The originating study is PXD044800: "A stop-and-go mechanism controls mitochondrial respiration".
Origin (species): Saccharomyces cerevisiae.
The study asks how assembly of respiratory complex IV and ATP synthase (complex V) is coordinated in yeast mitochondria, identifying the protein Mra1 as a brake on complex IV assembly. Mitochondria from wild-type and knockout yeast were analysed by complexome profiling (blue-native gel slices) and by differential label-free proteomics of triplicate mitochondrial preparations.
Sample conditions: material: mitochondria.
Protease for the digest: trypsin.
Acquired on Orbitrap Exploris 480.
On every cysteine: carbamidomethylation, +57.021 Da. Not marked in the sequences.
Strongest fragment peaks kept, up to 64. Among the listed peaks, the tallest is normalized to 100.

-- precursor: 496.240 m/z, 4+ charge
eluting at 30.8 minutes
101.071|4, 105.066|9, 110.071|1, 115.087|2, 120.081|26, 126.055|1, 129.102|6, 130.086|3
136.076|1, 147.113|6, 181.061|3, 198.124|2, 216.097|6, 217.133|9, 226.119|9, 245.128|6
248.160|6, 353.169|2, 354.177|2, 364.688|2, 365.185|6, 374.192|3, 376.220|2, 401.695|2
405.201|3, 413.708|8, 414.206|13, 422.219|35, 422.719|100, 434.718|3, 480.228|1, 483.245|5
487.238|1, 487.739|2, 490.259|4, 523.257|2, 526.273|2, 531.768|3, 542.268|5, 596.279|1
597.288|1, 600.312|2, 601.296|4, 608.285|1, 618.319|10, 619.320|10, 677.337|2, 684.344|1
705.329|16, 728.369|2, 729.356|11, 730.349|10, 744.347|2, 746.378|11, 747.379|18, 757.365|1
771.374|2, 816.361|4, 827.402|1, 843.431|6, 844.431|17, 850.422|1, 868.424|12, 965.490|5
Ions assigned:
- imm. Q, 101.071
- imm. H, 110.071
- y1-H2O, 129.102
- y1-NH3, 130.086
- imm. Y, 136.076
- y1, 147.113
- b2, 216.097
- y8^2+, 434.718
- y9^2+, 483.245
- y10-NH3^2+, 523.257
- y4, 526.273
- y10^2+, 531.768
- b11-H2O^2+, 597.288
- y6, 684.344
- y7, 771.374
- y8-H2O, 850.422
- y8, 868.424
- y9, 965.490
Candidate: SQYSRPSNPPPSSAHQNK
Probability: 90%
PTMs: none
Theoretical neutral mass: 1980.9402 Da
Share of listed intensity explained: 14%
Bonds covered: 8 of 17
Organism: Saccharomyces cerevisiae
Stretches of unproven order: S1-Q2, Y3-N8, S13-A14, H15-N17
Likely co-fragmented peptide: FPQQNQTK (2+), giving b2 245.128, y2 248.160, y3 376.220, y4 490.259, y5 618.319, y6 746.378, y7 843.431